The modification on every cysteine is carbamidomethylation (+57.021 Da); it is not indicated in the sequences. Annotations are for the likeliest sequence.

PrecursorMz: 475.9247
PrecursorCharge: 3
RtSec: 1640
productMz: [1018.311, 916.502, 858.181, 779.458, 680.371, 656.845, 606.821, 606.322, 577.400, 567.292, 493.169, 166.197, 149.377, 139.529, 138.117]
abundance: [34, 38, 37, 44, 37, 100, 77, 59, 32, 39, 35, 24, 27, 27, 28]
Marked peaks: 567.29 [y5], 680.37 [y6], 916.50 [y8], 606.32 [y11^2+], 656.85 [y12^2+], 606.82 [y11^2+ isotope]
Top candidate: ITTGHHVISSFAR
Confidence: 90%
PTMs: none; Formula: C63H100N20O18; Theoretical neutral mass: 1424.7524 Da; Mass error: -0.1 ppm; Cleavages seen: 5 of 12; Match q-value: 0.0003; From protein: Prolyl tripeptidyl peptidase (ptpA3, A0A0D8FQ80); Position in protein: 340-352; Measured neutral mass: 1424.752 Da; Residues the ladder does not order: T3-H5, H6-V7, S9-R13

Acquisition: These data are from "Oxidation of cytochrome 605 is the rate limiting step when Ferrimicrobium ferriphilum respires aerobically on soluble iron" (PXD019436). The sample analysed here came from Ferrimicrobium acidiphilum DSM 19497. The digesting enzyme was trypsin. Precursors were fragmented using HCD; instrument: Orbitrap Fusion.